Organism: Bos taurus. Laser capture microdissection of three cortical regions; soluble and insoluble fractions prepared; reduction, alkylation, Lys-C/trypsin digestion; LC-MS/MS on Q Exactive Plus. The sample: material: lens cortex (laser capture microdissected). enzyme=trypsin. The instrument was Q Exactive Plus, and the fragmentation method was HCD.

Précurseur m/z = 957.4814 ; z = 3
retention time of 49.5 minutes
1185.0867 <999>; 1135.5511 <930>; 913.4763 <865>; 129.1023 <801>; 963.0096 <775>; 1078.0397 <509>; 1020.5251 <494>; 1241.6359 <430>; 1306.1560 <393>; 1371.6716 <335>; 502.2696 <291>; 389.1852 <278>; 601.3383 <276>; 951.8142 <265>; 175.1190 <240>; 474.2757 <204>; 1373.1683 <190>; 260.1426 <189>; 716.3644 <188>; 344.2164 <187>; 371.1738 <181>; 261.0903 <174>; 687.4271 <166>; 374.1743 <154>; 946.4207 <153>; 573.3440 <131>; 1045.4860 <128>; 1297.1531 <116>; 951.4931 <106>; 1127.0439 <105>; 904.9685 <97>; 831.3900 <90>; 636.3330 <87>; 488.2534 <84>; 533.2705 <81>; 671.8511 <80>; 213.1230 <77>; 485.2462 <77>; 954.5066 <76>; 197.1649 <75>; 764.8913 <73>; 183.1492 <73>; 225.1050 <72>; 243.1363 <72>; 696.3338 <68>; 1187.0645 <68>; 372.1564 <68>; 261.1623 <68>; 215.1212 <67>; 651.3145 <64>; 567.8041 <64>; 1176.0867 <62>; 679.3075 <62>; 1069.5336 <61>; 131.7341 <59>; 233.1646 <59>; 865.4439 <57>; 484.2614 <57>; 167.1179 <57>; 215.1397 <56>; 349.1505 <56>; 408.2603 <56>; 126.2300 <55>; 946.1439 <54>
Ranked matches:
#1 KMEIVDDDVPSLWAHGFQDRVASVR - 0.99
Mods: none
Precursor error: +1.5 ppm
Bond coverage: 15 of 24
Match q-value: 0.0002
Protein match: Beta-crystallin B3 (CRYBB3, P19141)
Position in protein: 128-152
Taxon: Bos taurus
Neutral mass: 2869.422 Da
Ion assignments: 175.1190 = y1; 687.4271 = y6; 344.2164 = y6 2+; 567.8041 = y10 2+; 636.3330 = y11 2+; 671.8511 = y12 2+; 764.8913 = y13 2+; 913.4763 = y16 2+; 963.0096 = y17 2+; 1020.5251 = y18 2+; 1078.0397 = y19 2+; 1135.5511 = y20 2+; 1185.0867 = y21 2+; 1241.6359 = y22 2+; 1306.1560 = y23 2+; 1371.6716 = y24 2+; 260.1426 = b2; 389.1852 = b3; 502.2696 = b4; 601.3383 = b5; 716.3644 = b6; 831.3900 = b7; 946.4207 = b8; 1045.4860 = b9; 904.9685 = y16-NH3 2+; 1069.5336 = y19-NH3 2+; 1127.0439 = y20-NH3 2+; 1176.0867 = y21-H2O 2+; 1297.1531 = y23-H2O 2+; 371.1738 = b3-H2O; 372.1564 = b3-NH3; 484.2614 = b4-H2O; 485.2462 = b4-NH3; 474.2757 = a4; 573.3440 = a5; 215.1397 = internal-EI-CO; 243.1363 = internal-EI; 261.0903 = internal-ME; 374.1743 = internal-MEI